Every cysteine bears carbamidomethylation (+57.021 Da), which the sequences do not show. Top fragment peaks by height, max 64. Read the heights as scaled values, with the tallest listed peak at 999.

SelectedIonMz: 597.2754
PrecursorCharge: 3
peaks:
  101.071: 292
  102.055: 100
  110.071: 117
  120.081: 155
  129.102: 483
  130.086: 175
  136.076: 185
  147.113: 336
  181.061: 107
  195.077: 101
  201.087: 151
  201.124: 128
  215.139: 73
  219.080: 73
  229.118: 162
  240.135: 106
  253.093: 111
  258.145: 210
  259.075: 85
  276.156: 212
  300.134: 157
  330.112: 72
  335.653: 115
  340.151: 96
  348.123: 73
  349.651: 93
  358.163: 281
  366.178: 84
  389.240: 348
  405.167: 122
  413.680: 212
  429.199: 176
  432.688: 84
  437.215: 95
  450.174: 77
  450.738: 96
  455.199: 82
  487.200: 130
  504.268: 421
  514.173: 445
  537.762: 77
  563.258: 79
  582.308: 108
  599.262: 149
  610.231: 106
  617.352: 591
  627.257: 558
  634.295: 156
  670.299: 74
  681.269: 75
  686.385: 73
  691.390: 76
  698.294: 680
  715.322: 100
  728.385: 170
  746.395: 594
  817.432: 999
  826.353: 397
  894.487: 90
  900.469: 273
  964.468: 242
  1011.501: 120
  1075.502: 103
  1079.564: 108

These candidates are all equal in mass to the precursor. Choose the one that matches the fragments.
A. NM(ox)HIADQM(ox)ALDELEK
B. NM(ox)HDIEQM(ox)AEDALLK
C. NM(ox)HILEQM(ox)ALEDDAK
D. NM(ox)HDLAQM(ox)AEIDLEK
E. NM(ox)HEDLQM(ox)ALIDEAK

D: NM(ox)HDLAQM(ox)AEIDLEK.

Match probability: 0.99
Ions assigned: imm. Q 101.07, imm. E 102.06, imm. H 110.07, y(1)-H2O 129.10, y(1)-NH3 130.09, y(1) 147.11, int. AE 201.09, int. DL-CO 201.12, int. M(ox)A 219.08, int. DL 229.12, int. HD 253.09, y(2)-H2O 258.15, y(2) 276.16, int. M(ox)AE-H2O 330.11, int. EID-H2O 340.15, int. M(ox)AE 348.12, b(6) 2+ 349.65, int. EID 358.16, int. HDL 366.18, y(3) 389.24, b(7)-NH3 2+ 405.17, b(7) 2+ 413.68, int. AEID 429.20, int. HDLA 437.22, b(4)-CH4SO 450.17, b(8) 2+ 487.20, y(4) 504.27, b(4) 514.17, y(9)-H2O 2+ 537.76, b(5)-CH4SO 563.26, a(5) 599.26, b(5)-NH3 610.23, y(5) 617.35, b(5) 627.26, b(6)-CH4SO 634.30, a(6) 670.30, b(6)-NH3 681.27, b(6) 698.29, y(6)-H2O 728.39, y(6) 746.40, y(7) 817.43, b(7) 826.35, y(8)-CH4SO 900.47, y(8) 964.47, y(9)-NH3 1075.50